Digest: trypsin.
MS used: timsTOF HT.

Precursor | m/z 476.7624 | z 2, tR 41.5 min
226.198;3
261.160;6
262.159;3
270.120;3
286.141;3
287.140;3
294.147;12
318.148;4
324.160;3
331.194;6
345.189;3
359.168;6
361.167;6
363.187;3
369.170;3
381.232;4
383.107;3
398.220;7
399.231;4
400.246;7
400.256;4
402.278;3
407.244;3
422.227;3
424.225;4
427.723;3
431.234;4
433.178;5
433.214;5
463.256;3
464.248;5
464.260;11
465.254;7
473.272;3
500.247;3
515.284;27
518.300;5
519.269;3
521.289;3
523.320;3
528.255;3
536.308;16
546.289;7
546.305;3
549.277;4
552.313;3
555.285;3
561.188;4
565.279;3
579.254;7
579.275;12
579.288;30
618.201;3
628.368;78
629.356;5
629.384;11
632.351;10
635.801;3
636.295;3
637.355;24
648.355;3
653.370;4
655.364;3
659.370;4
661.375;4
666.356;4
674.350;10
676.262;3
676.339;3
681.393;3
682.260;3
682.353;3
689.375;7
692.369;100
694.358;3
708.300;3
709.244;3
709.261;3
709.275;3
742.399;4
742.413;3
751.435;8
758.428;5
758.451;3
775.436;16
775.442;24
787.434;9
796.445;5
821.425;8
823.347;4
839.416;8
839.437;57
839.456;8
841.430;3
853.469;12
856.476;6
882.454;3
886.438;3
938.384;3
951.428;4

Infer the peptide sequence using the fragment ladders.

With m/z 476.7624 and charge 2+, the precursor has a neutral mass of 951.510 Da.

From the C-terminus, the y series, with water plus one proton (19.018) as its origin:
y2 294.147: +275.129 = tentatively F + Q, or K + M(+15.99), order unknown
y4 464.248: +170.101 = tentatively A + V, or G + L/I, order unknown
y5 579.275: +115.027 = D
y6 692.369: +113.094 = L/I
y7 839.437: +147.068 = F
From the last y ion to the intact peptide (MH+): 113.08 = L/I

Beginning at a proton (1.007), read the b ions from the N-terminus:
b2 261.160: +260.153 = tentatively F + L/I, order unknown
b? 546.289: +285.129 = tentatively E + R, or V + W, order unknown
b? 659.370: +113.081 = L/I
Whole peptide (MH+, less water) minus the last b ion: 275.14 = tentatively F + Q, or K + M(+15.99), order unknown

The complement of y 464.248 lies 57.01 from b 546.289: G

Putting the steps together: LFLDGL<gap 275.129>. This is not a full sequence. Each L may be isoleucine.

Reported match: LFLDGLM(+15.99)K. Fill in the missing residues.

275.129 = M(+15.99)K (calculated 275.130)
Calculated mass 951.510 Da; observed 951.510 Da.

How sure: 99%
Peak labels:
261.160,b2
286.141,int. LDG
294.147,y2
318.148,int. GLM(+15.99)
400.256,y4-CH4SO
464.248,y4
546.289,b5
579.275,y5
659.370,b6
674.350,y6-H2O
692.369,y6
742.413,b7-CH4SO
775.436,y7-CH4SO
821.425,y7-H2O
839.437,y7